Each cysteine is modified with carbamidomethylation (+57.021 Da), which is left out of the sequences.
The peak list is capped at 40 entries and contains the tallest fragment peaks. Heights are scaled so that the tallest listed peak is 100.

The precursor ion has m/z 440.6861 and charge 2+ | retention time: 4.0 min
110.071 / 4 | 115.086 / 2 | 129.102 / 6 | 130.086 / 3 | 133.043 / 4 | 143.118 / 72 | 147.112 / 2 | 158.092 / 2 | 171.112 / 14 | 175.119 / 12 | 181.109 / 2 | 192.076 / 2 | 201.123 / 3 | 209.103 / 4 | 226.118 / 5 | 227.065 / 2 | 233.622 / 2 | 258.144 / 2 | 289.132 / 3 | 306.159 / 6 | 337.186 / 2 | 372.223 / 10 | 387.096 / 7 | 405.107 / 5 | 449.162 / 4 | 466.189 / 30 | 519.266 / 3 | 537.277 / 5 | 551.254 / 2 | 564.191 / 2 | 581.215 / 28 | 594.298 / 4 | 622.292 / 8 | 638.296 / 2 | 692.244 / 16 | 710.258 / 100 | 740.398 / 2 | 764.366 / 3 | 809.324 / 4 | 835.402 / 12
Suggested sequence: AVEDCMR (0.99)
Modifications: only the fixed ones | Theoretical neutral mass: 879.3579 Da | Bonds covered: 6 of 6 | Observed mass: 879.358 Da | Order not shown by the fragments: none
Ions assigned:
- 133.043: Imm-C(cam)
- 143.118: a2
- 158.092: y1-NH3
- 171.112: b2
- 175.119: y1
- 289.132: y2-NH3
- 306.159: y2
- 387.096: int EDC-H2O
- 405.107: int EDC
- 449.162: y3-NH3
- 466.189: y3
- 564.191: y4-NH3
- 581.215: y4
- 692.244: y5-H2O
- 710.258: y5
- 809.324: y6

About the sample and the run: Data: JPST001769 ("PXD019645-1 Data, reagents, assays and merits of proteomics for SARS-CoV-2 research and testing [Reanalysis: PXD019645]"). Enzyme used for proteolysis: trypsin. Acquisition instrument: Orbitrap Fusion Lumos.